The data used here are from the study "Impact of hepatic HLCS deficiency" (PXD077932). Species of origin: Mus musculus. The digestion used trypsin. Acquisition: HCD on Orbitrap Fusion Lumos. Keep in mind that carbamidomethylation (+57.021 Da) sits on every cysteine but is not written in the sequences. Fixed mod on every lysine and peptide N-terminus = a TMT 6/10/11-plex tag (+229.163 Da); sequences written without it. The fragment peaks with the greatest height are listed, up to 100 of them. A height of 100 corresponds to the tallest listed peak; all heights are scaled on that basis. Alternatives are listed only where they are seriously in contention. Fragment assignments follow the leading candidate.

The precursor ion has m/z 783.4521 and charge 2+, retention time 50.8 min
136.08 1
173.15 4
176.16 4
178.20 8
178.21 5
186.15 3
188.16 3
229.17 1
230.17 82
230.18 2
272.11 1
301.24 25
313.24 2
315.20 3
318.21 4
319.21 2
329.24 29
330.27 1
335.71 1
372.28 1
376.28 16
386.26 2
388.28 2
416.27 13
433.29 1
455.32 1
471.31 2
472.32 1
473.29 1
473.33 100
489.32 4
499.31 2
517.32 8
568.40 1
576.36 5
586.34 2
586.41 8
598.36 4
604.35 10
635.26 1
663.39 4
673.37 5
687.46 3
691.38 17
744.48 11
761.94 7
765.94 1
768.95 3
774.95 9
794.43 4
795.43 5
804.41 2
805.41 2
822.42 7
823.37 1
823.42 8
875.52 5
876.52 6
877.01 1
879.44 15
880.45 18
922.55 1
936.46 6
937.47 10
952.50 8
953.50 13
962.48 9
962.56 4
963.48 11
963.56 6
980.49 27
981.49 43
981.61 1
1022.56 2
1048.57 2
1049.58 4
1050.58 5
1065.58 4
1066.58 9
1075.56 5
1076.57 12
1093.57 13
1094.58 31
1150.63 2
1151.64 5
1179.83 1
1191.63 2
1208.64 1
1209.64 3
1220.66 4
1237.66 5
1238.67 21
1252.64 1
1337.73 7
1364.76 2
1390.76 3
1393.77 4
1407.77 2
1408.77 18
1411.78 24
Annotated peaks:
376.28 y1 +K
473.33 y2 +P
586.41 y3 +L
687.46 y4 +T
744.48 y5 +G
875.52 y6 +M
962.56 y7 +S
1049.58 y8 +S
1150.63 y9 +T
1237.66 y10 +S
329.24 b1 +V
416.27 b2 +S
517.32 b3 +T
604.35 b4 +S
691.38 b5 +S
822.42 b6 +M
879.44 b7 +G
980.49 b8 +T
1093.57 b9 +L
455.32 y2-H2O
568.40 y3-H2O
499.31 b3-H2O
586.34 b4-H2O
673.37 b5-H2O
804.41 b6-H2O
962.48 b8-H2O
1075.56 b9-H2O
301.24 a1
388.28 a2
489.32 a3
576.36 a4
663.39 a5
794.43 a6
952.50 a8
1065.58 a9
230.17 cleaved tag
823.42 b6 isotope
Shortlist:
1. VSTSSMGTLPK (99%)
PTMs: only the fixed ones; Mass error: -0.2 ppm; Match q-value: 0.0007; Organism: Mus musculus; Precursor neutral mass: 1564.890 Da; Peptide ends: one end was not made by the enzyme; Order taken from the database: none